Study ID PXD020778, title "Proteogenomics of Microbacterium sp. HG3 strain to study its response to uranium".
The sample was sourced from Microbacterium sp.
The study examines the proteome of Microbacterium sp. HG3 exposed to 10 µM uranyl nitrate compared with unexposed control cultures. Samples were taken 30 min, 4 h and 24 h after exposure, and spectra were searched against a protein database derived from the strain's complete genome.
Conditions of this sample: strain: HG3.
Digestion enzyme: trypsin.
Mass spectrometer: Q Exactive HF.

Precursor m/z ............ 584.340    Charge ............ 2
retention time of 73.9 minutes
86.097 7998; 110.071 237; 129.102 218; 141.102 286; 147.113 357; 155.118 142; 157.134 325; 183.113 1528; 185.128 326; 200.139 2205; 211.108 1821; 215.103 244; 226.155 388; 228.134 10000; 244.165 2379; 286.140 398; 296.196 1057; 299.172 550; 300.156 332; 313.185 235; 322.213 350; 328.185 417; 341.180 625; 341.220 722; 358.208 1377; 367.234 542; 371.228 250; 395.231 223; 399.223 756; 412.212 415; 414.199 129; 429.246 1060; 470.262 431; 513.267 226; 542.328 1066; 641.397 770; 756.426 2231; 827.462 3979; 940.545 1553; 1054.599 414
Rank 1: LNIADVLANPK - secure, 99%
Formula: C52H90N14O16; Calculated monoisotopic mass: 1166.6659 Da; Intensity explained: 87%; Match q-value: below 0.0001; Precursor neutral mass: 1166.665 Da; Order not shown by the fragments: L1-N2
Annotation:
* 86.097 = imm(L/I)
* 129.102 = y1-H2O
* 147.113 = y1
* 157.134 = internal IA-CO
* 185.128 = internal IA
* 200.139 = a2
* 211.108 = b2-NH3
* 215.103 = internal DV
* 226.155 = y2-H2O
* 228.134 = b2
* 244.165 = y2
* 286.140 = internal ADV
* 299.172 = internal NIA
* 300.156 = internal IAD
* 328.185 = internal DVL
* 341.180 = y3-NH3
* 341.220 = b3
* 358.208 = y3
* 395.231 = b4-NH3
* 399.223 = internal IADV
* 414.199 = internal NIAD
* 429.246 = y4
* 542.328 = y5
* 641.397 = y6
* 756.426 = y7
* 827.462 = y8
* 940.545 = y9